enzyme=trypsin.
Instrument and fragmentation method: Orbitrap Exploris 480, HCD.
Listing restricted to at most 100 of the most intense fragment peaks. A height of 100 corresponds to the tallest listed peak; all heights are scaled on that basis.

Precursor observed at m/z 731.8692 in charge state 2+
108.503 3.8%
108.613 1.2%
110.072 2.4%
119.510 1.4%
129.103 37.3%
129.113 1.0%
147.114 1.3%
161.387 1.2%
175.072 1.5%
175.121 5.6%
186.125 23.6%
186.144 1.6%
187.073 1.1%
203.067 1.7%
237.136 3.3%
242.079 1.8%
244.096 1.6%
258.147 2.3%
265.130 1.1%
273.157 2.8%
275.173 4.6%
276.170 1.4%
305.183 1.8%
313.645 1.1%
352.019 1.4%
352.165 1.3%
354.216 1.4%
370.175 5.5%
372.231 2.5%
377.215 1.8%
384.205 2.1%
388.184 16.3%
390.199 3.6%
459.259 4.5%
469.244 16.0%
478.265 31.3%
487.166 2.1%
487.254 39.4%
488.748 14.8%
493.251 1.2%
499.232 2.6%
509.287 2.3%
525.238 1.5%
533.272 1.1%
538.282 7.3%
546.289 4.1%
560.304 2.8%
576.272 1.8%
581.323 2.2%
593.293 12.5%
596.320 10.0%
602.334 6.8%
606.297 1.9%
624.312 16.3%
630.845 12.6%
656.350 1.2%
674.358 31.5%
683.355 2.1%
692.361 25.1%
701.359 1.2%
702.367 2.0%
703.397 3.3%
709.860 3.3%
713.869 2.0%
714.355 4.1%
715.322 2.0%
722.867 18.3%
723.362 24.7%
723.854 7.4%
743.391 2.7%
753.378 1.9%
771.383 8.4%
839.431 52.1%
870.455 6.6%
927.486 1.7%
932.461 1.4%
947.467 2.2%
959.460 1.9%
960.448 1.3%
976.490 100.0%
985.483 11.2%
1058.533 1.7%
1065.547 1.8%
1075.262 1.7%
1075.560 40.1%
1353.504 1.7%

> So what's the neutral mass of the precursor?
Neutral mass: 1461.724 Da; formula: (m/z − 1.00728) × 2.

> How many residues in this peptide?
13 residues long.

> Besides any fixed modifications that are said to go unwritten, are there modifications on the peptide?
No.

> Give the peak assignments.
ion	m/z
H immonium	110.072
R immonium	129.113
a2	175.072
y1	175.121
internal-GK	186.125
b2	203.067
internal-VH	237.136
b3-18	242.079
internal-SGK	273.157
y2	276.170
b4-18	370.175
y3	377.215
internal-VHF	384.205
b4	388.184
a5	459.259
b5-18	469.244
y4	478.265
b5	487.254
y8^2+	488.748
internal-HFVD	499.232
y9^2+	538.282
y5-17	576.272
y5	593.293
a6	596.320
y10^2+	602.334
b6-18	606.297
b6	624.312
y11^2+	630.845
y12^2+	674.358
y6	692.361
prec-18^2+	722.867
prec-17^2+	723.362
a7	743.391
b7-18	753.378
b7	771.383
y7	839.431
b8	870.455
y8-17	959.460
y8	976.490
b9	985.483
y9-17	1058.533
y9	1075.560

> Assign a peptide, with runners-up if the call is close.
DSGKVHFVDTTTR (confidence 99%)

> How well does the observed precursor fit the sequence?
The mass error is +1.8 ppm, as the calculated m/z is 731.8679.

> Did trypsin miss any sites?
The number of missed sites is 1: after K4.